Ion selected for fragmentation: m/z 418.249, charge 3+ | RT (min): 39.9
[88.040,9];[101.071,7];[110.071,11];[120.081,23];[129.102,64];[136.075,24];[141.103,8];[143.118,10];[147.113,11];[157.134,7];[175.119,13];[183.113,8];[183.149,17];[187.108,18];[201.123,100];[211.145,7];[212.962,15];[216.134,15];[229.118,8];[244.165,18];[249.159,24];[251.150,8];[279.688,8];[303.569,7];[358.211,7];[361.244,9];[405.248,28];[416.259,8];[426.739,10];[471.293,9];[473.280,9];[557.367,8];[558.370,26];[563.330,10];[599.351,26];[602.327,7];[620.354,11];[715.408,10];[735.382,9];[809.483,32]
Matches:
1. DLSKPIGALNPK - 99%
Modifications: none
Chemical formula: C56H97N15O17
Explained intensity: 47%
Bond coverage: 7 of 11
Precursor neutral mass: 1251.725 Da
Residues whose order the peaks leave open: D1-L2, S3-K4, P5-I6, G7-A8
Identified fragments:
[88.040,9] (a1);[101.071,7] (?);[110.071,11] (?);[120.081,23] (?);[129.102,64] (y1-H2O);[136.075,24] (?);[141.103,8] (?);[143.118,10] (?);[147.113,11] (y1);[157.134,7] (?);[175.119,13] (?);[183.113,8] (?);[183.149,17] (?);[187.108,18] (?);[201.123,100] (a2);[211.145,7] (?);[212.962,15] (?);[216.134,15] (?);[229.118,8] (b2);[244.165,18] (y2);[249.159,24] (?);[251.150,8] (?);[279.688,8] (?);[303.569,7] (?);[358.211,7] (y3);[361.244,9] (?);[405.248,28] (y8^2);[416.259,8] (?);[426.739,10] (?);[471.293,9] (y4);[473.280,9] (?);[557.367,8] (?);[558.370,26] (?);[563.330,10] (?);[599.351,26] (y6);[602.327,7] (?);[620.354,11] (?);[715.408,10] (?);[735.382,9] (?);[809.483,32] (y8)

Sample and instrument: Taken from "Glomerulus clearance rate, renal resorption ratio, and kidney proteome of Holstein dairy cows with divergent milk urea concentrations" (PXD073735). Sample from Bos taurus. Sample details: strain: German Holstein; material: kidney cortex and medulla; medium: total mixed ration, 15% crude protein. Peptides were generated by digestion with trypsin. The spectra were recorded on Q Exactive HF.